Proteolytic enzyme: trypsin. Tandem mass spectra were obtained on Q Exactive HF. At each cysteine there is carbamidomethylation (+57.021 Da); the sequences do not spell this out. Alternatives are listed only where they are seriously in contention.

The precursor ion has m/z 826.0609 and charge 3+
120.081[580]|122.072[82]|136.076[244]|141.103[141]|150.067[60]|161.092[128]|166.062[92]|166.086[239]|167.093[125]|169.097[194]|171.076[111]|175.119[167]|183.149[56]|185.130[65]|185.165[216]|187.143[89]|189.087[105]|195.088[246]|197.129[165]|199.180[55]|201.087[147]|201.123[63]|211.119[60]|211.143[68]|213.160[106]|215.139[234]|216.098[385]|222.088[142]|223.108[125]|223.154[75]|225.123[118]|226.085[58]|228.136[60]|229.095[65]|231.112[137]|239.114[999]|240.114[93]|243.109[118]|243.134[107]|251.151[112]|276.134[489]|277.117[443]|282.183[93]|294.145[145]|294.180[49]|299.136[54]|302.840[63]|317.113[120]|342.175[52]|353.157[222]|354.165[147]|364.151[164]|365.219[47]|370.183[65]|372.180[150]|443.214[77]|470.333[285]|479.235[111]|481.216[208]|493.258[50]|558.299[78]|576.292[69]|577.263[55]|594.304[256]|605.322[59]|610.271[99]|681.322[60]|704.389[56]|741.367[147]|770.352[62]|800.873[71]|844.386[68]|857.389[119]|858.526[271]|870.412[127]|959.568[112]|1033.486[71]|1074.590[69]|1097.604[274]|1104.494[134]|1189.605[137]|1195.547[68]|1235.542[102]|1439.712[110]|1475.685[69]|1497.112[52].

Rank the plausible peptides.
THNQLFEYAMHINNPALTSQF [99%]

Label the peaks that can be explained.
| m/z | ion |
|---|---|
| 239.114 | b2 |
| 120.081 | F immonium |
| 276.134 | y2-H2O |
| 277.117 | y2-NH3 |
| 594.304 | b5 |
| 136.076 | Y immonium |
| 166.086 | y1 |
| 353.157 | b3 |
| 481.216 | b4 |
| 364.151 | y3-NH3 |
| 741.367 | b6 |
| 294.145 | y2 |
| 1104.494 | b9 |
| 870.412 | b7 |
| 857.389 | b14 2+ |
| 479.235 | internal HINN |
| 1235.542 | b10 |
| 282.183 | internal PAL |
| 1033.486 | b8 |
| 576.292 | b5-H2O |
| 211.119 | a2 |
| 577.263 | b5-NH3 |
| 342.175 | internal INN |

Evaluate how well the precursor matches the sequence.
Theoretical m/z 826.0620; mass error -1.3 ppm.

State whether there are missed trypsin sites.
None were missed.